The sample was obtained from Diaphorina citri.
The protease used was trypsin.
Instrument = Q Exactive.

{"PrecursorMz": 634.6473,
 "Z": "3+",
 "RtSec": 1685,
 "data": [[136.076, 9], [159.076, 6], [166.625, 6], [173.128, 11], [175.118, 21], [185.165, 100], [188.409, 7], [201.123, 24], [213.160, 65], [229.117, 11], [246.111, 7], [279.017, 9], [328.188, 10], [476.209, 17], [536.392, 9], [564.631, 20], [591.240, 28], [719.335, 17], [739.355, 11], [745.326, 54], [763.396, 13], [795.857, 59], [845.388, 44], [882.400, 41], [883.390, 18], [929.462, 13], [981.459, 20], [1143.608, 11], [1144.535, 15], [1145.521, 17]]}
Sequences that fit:
1. VLVTGSSNYVYKDEGDR (confidence 0.99)
Theoretical neutral mass: 1900.9167 Da; Precursor mass error: +1.8 ppm; Explained intensity: 78%; Bonds covered: 10 of 16; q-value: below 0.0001; Protein match: LOW QUALITY PROTEIN: apolipophorins-like (LOC103505251, A0A3Q0IJI9); Position in protein: 1712-1728; Species: Diaphorina citri; Observed mass: 1900.920 Da
Annotated peaks:
- 136.076: imm Y
- 159.076: internal TG
- 173.128: internal VT-CO
- 175.118: y1
- 185.165: a2
- 201.123: internal VT
- 213.160: b2
- 246.111: internal TGS
- 476.209: y4
- 591.240: y5
- 719.335: y6
- 745.326: y13^2+
- 795.857: y14^2+
- 845.388: y15^2+
- 882.400: y7
- 981.459: y8
- 1144.535: y9